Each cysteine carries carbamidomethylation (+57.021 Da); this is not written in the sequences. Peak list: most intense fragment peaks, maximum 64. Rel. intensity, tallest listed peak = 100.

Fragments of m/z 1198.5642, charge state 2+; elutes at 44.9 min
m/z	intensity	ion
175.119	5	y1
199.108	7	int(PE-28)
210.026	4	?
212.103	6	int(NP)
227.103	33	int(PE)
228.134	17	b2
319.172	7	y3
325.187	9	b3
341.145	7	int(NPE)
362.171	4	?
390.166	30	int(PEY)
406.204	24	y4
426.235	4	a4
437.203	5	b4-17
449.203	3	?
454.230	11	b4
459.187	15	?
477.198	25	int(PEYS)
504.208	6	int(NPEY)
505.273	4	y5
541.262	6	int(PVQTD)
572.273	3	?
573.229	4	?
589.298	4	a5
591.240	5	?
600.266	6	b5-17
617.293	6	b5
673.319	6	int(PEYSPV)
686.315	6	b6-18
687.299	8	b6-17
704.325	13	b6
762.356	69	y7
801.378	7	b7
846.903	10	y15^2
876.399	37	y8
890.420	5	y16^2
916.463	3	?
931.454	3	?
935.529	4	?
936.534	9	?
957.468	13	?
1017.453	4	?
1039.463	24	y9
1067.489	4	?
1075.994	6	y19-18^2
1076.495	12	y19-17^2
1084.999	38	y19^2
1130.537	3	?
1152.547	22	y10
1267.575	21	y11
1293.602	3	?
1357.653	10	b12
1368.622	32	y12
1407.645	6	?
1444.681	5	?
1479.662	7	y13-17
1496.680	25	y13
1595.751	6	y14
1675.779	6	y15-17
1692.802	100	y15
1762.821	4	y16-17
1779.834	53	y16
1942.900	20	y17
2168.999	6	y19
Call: INPEYSPVQTDLYNPCVSGSR
Confidence in the match: 0.99
Modified residues: only the fixed ones
Calculated monoisotopic mass: 2395.1114 Da
Explained intensity: 89%
Bonds covered: 17 of 20
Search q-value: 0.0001
Source protein: Carboxyaminopropylagmatine decarboxylase (sll0873, P73562)
Residues: 137-157
Species: Synechocystis sp.
Precursor neutral mass: 2395.114 Da

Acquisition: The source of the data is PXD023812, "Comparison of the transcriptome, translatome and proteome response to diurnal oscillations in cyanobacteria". Sample species: Synechocystis sp. PCC 6803 substr. GT-I. Sample details: strain: PCC 6803 substrain GT-I; material: cells; medium: BG-11; setting: turbidostat photobioreactor, artificial day-night light regime, 7% CO2. The peptides come from proteins digested with trypsin. The peptide ions were fragmented by HCD; the mass spectrometer was Q Exactive HF.